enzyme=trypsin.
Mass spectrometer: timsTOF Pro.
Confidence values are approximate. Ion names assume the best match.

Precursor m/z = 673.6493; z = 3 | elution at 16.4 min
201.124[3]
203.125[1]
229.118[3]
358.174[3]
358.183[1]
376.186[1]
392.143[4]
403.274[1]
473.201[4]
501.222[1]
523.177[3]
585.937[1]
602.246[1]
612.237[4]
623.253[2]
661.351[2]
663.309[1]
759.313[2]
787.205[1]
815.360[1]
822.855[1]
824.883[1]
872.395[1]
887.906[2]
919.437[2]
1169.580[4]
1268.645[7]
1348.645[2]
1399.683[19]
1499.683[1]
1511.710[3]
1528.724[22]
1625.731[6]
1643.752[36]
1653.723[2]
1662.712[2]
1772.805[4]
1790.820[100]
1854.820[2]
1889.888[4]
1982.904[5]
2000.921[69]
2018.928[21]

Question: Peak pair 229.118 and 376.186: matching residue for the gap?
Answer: That is a gap of 147.068, so it matches phenylalanine (F) (residue mass 147.068).

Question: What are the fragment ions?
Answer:
ion	m/z
y5	661.351
y7 +EE	919.437
y9 +HI	1169.580
y10 +V	1268.645
y11 +M	1399.683
y12 +E	1528.724
y13 +D	1643.752
y14 +F	1790.820
y15 +V	1889.888
b2 +EV	229.118
b3 +F	376.186
y12-NH3	1511.710
y13-H2O	1625.731
y14-H2O	1772.805
b3-H2O	358.174
b4-H2O	473.201
b5-H2O	602.246
b15-H2O	1854.820
a2	201.124
precursor	2018.928
int. FDE	392.143

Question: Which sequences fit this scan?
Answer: EVFDEMVHIEEEEKQK
P(correct): 99%
Close rivals: nothing close

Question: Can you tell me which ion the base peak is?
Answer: The signal at m/z 1790.820 corresponds to y14, namely the last 14 residues (FDEMVHIEEEEKQK), charge 1+.

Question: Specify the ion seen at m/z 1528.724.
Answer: At m/z 1528.724 the ion is y12, which denotes the last 12 residues (EMVHIEEEEKQK), charge 1+.

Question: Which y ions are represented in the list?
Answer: y5, y7, y9, y10, y11, y12, y13, y14 and y15.

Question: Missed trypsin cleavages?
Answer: Yes; the enzyme missed 1, after K14.